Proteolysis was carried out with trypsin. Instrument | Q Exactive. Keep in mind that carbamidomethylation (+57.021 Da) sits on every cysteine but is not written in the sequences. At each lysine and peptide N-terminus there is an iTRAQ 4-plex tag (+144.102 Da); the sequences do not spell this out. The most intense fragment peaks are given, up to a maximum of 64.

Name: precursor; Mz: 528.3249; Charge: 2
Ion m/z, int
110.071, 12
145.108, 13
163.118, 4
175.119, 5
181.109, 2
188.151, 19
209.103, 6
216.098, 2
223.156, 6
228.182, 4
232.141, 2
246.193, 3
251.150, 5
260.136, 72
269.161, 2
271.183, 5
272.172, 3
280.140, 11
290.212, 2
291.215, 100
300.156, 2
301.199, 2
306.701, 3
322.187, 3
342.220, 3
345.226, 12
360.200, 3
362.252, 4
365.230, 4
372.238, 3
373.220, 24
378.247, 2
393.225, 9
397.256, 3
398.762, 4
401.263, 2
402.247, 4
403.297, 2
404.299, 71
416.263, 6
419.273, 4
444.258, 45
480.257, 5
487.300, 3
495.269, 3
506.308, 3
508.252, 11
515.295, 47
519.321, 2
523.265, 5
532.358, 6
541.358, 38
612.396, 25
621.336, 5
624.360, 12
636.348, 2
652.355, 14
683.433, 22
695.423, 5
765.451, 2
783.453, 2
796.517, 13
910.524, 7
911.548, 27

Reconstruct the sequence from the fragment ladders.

The neutral mass of the precursor (m/z 528.3249, 2+) is 1054.635 Da.

The y-ion series, read from the C-terminus, with a start of 19.018 (water plus a proton):
y1 291.215: +272.197 = K(+144.10)
y2 404.299: +113.084 = L/I
y3 541.358: +137.059 = H
y4 612.396: +71.038 = A
y5 683.433: +71.037 = A
y6 796.517: +113.084 = L/I
How far from the last y ion to MH+? 259.13 = D with the terminal +144.10

The b series is read from the N-terminus and starts from a proton (1.007):
b1 260.136: +259.129 = D with the terminal +144.10
b2 373.220: +113.084 = L/I
b3 444.258: +71.038 = A
b4 515.295: +71.037 = A
b5 652.355: +137.060 = H
Gap from the last b ion to MH+ - H2O: 385.28 = possibly K(+144.10) + L/I (order not shown)

The peptide DIAAHIK is the match, with a theoretical mass of 1054.638 Da. These steps cannot tell L from I.

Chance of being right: 99%
Fragment annotation: 291.22 y1 | 404.30 y2 | 541.36 y3 | 612.40 y4 | 306.70 y4^2 | 683.43 y5 | 342.22 y5^2 | 796.52 y6 | 398.76 y6^2 | 260.14 b1 | 373.22 b2 | 444.26 b3 | 515.30 b4 | 652.36 b5 | 232.14 a1 | 345.23 a2 | 416.26 a3 | 487.30 a4 | 624.36 a5 | 519.32 parent-H2O^2 | 181.11 int AH-CO | 209.10 int AH | 223.16 int HI-CO | 251.15 int HI | 280.14 int AAH | 322.19 int AHI | 393.23 int IAAH | 110.07 imm(H) | 145.11 tag ion